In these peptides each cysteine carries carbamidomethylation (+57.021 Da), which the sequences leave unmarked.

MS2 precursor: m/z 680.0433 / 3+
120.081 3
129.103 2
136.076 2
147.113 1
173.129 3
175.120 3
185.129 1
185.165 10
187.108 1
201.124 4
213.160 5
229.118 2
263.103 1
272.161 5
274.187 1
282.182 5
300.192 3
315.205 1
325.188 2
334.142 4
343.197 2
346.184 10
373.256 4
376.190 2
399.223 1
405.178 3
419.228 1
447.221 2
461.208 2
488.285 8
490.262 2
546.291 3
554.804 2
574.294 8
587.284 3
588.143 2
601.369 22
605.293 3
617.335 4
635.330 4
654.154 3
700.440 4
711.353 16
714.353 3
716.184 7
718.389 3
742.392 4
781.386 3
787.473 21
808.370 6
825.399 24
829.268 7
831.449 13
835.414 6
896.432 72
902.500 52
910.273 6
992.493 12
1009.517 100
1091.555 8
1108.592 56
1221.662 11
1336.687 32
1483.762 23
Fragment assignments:
| m/z | ion |
|---|---|
| 120.08 | Imm-F |
| 173.13 | int(SL-CO) |
| 175.12 | y1+ |
| 185.13 | int(LA) |
| 185.17 | a2+ |
| 187.11 | int(VS) |
| 201.12 | int(SL) |
| 213.16 | b2+ |
| 229.12 | int(DL) |
| 263.10 | int(FD) |
| 272.16 | int(SLA) |
| 282.18 | b3-H2O+ |
| 300.19 | b3+ |
| 334.14 | int(AFD) |
| 343.20 | int(SLAA) |
| 346.18 | y3+ |
| 405.18 | int(AAFD) |
| 447.22 | int(AFDL) |
| 461.21 | y4+ |
| 546.29 | y10-NH3++ |
| 554.80 | y10++ |
| 574.29 | y5+ |
| 711.35 | y6+ |
| 742.39 | y13++ |
| 808.37 | y7-NH3+ |
| 825.40 | y7+ |
| 896.43 | y8+ |
| 992.49 | y9-NH3+ |
| 1009.52 | y9+ |
| 1091.56 | y10-NH3+ |
| 1108.59 | y10+ |
| 1221.66 | y11+ |
| 1336.69 | y12+ |
| 1483.76 | y13+ |
Plausible peptides:
1. LVSLAAFDLVLANHLDNGR (0.99)
Mass error: +3.6 ppm
Explained intensity: 70%
Bond coverage: 14 of 18
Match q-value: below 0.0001
Precursor neutral mass: 2037.108 Da
Residues the ladder does not order: L1-V2, L4-A6, N17-G18

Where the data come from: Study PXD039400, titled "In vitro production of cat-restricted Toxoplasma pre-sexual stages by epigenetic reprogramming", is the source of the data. The study's record names Homo sapiens and Toxoplasma gondii RH. The sample: strain: RH AP2XII-1 mAID / AP2XI-2 mAID; material: infected human foreskin fibroblast cells; genotype: AP2XII-1 and AP2XI-2 conditional double knockdown (auxin-inducible degron); treatment: indole-3-acetic acid (AP2 depletion); time: 48 h; medium: DMEM with 10% fetal bovine serum. Proteolysis was carried out with trypsin. These spectra were measured on Q Exactive HF.